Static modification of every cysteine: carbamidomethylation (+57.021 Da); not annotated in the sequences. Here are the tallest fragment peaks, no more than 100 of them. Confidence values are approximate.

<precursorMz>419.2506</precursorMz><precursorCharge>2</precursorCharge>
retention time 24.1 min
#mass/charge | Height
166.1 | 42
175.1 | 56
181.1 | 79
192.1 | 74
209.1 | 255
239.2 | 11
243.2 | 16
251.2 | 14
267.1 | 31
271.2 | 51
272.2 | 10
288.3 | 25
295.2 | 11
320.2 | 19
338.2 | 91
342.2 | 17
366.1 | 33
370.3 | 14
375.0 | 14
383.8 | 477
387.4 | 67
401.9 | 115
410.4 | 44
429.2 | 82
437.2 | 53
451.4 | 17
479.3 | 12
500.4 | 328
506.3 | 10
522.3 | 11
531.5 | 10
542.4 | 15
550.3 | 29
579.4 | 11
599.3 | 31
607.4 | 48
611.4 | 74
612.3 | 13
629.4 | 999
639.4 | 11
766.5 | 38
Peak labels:
175.1,y1 +R
288.3,y2 +I
387.4,y3 +V
500.4,y4 +L
629.4,y5 +E
766.5,y6 +H
383.8,y6^2
209.1,b2 +AH
338.2,b3 +E
550.3,b5 +LV
271.2,y2-NH3
611.4,y5-H2O
192.1,b2-NH3
181.1,a2
410.4,precursor-H2O^2
612.3,y5-H2O+i
Rank 1: AHELVIR
Assignment confidence: 0.99
Monoisotopic mass: 836.4868 Da | Precursor mass error: -0.2 ppm | Neutral mass: 836.487 Da

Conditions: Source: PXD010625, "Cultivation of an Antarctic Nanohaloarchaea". Sample details: run type: fraction series; organism: Candidatus Nanohaloarchaeum antarcticus with Halorubrum lacusprofundi (enrichment co-culture); material: cells (whole cell protein extract); extract: SDS-PAGE gel slice, in-gel trypsin digest; fraction: gel slice 52-95 kDa. Protease used: trypsin. Run on Orbitrap Fusion Lumos. Fragment m/z values are accurate only to about 0.5.